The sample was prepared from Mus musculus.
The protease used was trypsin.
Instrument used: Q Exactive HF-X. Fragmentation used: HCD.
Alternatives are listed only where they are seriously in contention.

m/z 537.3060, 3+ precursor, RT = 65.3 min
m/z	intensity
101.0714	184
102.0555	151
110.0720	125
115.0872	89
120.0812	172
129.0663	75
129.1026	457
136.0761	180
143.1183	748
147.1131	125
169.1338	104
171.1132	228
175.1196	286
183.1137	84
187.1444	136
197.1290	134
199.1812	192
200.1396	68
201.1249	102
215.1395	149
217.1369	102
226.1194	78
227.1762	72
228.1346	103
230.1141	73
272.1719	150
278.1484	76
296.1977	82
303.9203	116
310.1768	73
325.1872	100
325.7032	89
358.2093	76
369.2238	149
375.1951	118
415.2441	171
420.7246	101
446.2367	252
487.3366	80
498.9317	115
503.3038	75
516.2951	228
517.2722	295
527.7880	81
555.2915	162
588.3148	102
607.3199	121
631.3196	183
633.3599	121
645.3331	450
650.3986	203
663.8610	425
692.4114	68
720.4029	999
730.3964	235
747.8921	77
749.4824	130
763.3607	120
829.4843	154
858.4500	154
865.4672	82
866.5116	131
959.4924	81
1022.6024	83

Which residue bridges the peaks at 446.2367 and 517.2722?
Spacing 71.0355 -> alanine (A), residue mass 71.0371.

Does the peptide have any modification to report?
No modification to report.

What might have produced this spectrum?
GILLRPESVGAAAAER
Match probability: 0.99

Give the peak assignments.
102.0555 is immonium E; 143.1183 is a2; 171.1132 is b2; 175.1196 is y1; 228.1346 is internal VGA; 446.2367 is y4; 517.2722 is y5; 588.3148 is y6; 607.3199 is y12²⁺; 645.3331 is y7; 663.8610 is y13²⁺; 720.4029 is y14²⁺; 866.5116 is b8; 1022.6024 is b10

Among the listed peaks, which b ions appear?
b2, b8 and b10.